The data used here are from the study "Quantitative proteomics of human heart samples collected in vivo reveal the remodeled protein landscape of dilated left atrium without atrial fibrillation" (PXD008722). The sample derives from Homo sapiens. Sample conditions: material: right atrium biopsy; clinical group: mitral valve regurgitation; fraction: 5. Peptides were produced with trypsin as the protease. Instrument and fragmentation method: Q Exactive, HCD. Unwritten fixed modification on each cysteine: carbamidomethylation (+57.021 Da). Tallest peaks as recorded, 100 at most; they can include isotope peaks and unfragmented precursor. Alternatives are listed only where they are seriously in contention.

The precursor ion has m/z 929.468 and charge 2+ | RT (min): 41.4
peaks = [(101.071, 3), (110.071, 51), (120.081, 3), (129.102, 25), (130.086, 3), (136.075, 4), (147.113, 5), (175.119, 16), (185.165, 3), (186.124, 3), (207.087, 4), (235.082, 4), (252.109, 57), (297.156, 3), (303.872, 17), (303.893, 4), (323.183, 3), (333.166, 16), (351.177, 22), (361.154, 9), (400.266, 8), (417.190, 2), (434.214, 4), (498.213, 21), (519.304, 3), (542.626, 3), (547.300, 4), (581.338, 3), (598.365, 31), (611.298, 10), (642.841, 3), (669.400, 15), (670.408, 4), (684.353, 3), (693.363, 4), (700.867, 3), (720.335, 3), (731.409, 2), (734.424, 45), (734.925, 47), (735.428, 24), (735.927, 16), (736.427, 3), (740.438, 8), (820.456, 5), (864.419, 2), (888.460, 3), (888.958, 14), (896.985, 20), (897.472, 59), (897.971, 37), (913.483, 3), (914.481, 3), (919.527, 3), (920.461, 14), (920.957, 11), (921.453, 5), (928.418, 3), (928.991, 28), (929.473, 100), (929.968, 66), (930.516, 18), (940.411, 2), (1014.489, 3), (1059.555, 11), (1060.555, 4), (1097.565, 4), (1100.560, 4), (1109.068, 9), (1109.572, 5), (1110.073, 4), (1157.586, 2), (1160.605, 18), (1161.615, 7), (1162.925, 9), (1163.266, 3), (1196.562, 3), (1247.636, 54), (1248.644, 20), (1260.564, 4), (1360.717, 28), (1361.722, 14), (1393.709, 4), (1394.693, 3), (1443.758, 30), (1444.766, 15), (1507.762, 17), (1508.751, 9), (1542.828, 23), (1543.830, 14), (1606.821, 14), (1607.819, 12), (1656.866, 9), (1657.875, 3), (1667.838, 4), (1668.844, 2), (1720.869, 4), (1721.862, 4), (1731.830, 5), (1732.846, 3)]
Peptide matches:
- HNVM(+15.99)ISTEW(+3.99)AAPNVLR (confidence 90%)
Molecular formula: C80H128N24O25S
Calculated mass: 1856.9203 Da
Explained intensity: 68%
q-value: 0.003
Protein: Methanethiol oxidase (SELENBP1, Q13228)
Organism: Homo sapiens
Peak labels: 110.071 [immonium H] | 175.119 [y1+] | 235.082 [b2-NH3+] | 252.109 [b2+] | 323.183 [a3+] | 333.166 [b3-H2O+] | 351.177 [b3+] | 361.154 [internal-NVM(+15.99)] | 434.214 [b4-CH4SO+] | 498.213 [b4+] | 547.300 [b5-CH4SO+] | 581.338 [y5-NH3+] | 598.365 [y5+] | 611.298 [b5+] | 669.400 [y6+] | 670.408 [y6+ isotope] | 740.438 [y7+] | 864.419 [b8-CH4SO+] | 897.472 [precursor-CH4SO++] | 897.971 [precursor-CH4SO++ isotope] | 913.483 [y8-NH3+] | 914.481 [y8-NH3+ isotope] | 920.461 [precursor-H2O++] | 920.957 [precursor-H2O++ isotope] | 921.453 [precursor-H2O++ 2nd isotope] | 929.473 [precursor++] | 929.968 [precursor++ isotope] | 1059.555 [y9+] | 1060.555 [y9+ isotope] | 1160.605 [y10+] | 1161.615 [y10+ isotope] | 1196.562 [b11-CH4SO+] | 1247.636 [y11+] | 1248.644 [y11+ isotope] | 1260.564 [b11+] | 1360.717 [y12+] | 1361.722 [y12+ isotope] | 1443.758 [y13-CH4SO+] | 1444.766 [y13-CH4SO+ isotope] | 1507.762 [y13+] | 1542.828 [y14-CH4SO+] | 1543.830 [y14-CH4SO+ isotope] | 1606.821 [y14+] | 1607.819 [y14+ isotope] | 1656.866 [y15-CH4SO+] | 1657.875 [y15-CH4SO+ isotope] | 1720.869 [y15+] | 1721.862 [y15+ isotope]